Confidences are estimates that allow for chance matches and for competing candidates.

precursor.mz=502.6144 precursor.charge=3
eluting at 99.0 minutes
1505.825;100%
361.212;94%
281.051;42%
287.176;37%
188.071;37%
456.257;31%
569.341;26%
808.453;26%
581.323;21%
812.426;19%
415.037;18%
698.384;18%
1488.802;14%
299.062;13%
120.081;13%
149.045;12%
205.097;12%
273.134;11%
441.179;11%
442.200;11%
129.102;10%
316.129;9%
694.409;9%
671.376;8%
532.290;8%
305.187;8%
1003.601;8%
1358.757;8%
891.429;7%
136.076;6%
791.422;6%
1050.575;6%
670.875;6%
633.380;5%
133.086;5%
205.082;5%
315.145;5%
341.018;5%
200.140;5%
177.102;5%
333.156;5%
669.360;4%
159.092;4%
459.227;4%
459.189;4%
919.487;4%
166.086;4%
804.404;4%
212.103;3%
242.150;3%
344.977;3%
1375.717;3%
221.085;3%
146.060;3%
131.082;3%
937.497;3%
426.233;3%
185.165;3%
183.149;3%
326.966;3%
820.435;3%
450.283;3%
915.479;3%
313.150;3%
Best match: RALDLENIMRKF
Confidence: high
Modified residues: none
Precursor mass error: +2.0 ppm
Share of listed intensity explained: 39%
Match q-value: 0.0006
Protein match: E3 ubiquitin-protein ligase RNF138 (RNF138, Q8WVD3)
Observed mass: 1504.821 Da
Assignments: 166.086 y1+ +F, 450.283 y3+ +RK, 581.323 y4+ +M, 694.409 y5+ +I, 808.453 y6+ +N, 937.497 y7+ +E, 1050.575 y8+ +L, 456.257 b4+, 569.341 b5+ +L, 698.384 b6+ +E, 812.426 b7+ +N, 670.875 b11++, 791.422 y6-NH3+, 919.487 y7-H2O+, 1505.825 prec+, 120.081 immonium F, 671.376 b11++ iso1

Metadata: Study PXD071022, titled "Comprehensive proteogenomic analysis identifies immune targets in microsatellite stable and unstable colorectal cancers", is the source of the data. The sample originates from Homo sapiens. Recorded for this sample: material: primary tumor tissue (colon); clinical group: colorectal adenocarcinoma; extract: HLA class I peptides (W6/32 immunoprecipitation). No enzymatic digestion preceded the measurement of these peptides. Acquisition was done on Orbitrap Ascend.